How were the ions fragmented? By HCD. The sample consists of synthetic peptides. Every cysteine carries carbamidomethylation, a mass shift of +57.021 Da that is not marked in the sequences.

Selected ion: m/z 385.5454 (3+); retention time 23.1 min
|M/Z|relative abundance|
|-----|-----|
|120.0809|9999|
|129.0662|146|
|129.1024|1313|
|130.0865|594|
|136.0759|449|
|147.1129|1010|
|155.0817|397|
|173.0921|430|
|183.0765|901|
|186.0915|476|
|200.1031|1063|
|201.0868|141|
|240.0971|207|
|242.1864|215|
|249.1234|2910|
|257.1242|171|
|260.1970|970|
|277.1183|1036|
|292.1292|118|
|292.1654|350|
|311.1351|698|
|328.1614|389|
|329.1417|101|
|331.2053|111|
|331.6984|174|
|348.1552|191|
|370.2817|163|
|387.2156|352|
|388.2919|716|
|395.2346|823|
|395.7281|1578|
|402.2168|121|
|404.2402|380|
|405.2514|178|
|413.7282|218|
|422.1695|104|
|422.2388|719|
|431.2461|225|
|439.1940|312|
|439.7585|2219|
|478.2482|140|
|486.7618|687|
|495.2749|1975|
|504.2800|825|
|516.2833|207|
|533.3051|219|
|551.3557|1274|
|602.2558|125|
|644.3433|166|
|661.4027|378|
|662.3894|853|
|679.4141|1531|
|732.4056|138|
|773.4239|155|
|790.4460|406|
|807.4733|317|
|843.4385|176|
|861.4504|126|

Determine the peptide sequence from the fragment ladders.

A precursor at m/z 385.5454 with charge 3+ means a neutral mass of 1153.614 Da.

Stepping through the y ions from the C-terminus, beginning from water plus a proton (19.018):
y1 147.1129: +128.0951 = K
y2 260.1970: +113.0841 = L/I
y3 388.2919: +128.0949 = K
y4 551.3557: +163.0638 = Y
y5 679.4141: +128.0584 = Q
y6 807.4733: +128.0592 = Q
Subtracting the last y ion from MH+: 347.15 = an unresolved gap

b series, N-terminal residue first, counted from a proton (1.007):
b2 277.1183: +276.1110 = a gap (could be E + F, in either order)
b3 348.1552: +71.0369 = A

Combined: [gap 276.1110]AQQYKLK. These steps give only the mass of each gap. Leu and Ile weigh the same, so both are written L.

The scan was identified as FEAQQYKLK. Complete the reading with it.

The gap of 276.1110 is FE, calculated 276.111.
Its calculated mass is 1153.613 Da, and the precursor gives 1153.614.

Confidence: firm, 99%
Fragment matches: y1 (147.1129) | y2 (260.1970) | y3 (388.2919) | y4 (551.3557) | y5 (679.4141) | y6 (807.4733) | y6²⁺ (404.2402) | y7²⁺ (439.7585) | y8²⁺ (504.2800) | b2 (277.1183) | b3 (348.1552) | y1-H2O (129.1024) | y1-NH3 (130.0865) | y2-H2O (242.1864) | y3-H2O (370.2817) | y5-NH3 (662.3894) | y5-NH3²⁺ (331.6984) | y6-NH3 (790.4460) | y6-NH3²⁺ (395.7281) | y7-NH3²⁺ (431.2461) | y8-H2O²⁺ (495.2749) | a2 (249.1234) | internal EA-CO (173.0921) | internal EA-H2O (183.0765) | internal AQ (200.1031) | internal EA (201.0868) | internal QQ (257.1242) | internal QY (292.1292) | internal YK (292.1654) | internal AQQ (328.1614) | internal YKL (405.2514) | internal QYKL (533.3051) | immonium F (120.0809) | immonium Y (136.0759)